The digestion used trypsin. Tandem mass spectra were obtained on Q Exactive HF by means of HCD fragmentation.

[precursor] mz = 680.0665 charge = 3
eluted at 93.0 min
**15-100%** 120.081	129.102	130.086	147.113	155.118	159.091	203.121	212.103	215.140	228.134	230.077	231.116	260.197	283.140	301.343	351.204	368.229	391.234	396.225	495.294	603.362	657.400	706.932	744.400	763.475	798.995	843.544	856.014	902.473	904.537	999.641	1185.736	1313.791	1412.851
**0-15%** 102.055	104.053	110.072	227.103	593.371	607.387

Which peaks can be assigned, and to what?
104.05 imm(M)
129.10 y(1)-H2O
130.09 y(1)-NH3
147.11 y(1)
203.12 a(2)
212.10 PN internal
228.13 VQ internal
231.12 b(2)
260.20 y(2)
283.14 PNA internal
396.23 PNAI internal
495.29 PNAIV internal
593.37 y(12)++
603.36 y(18)+++
657.40 y(13)++
706.93 y(14)++
763.48 y(15)++
799.00 y(16)++
843.54 y(8)
856.01 y(17)++
904.54 y(18)++
999.64 y(10)
1185.74 y(12)
1313.79 y(13)
1412.85 y(14)

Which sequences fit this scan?
VMPNAIVQSVGVSGGRLLIK
Conf.: 0.99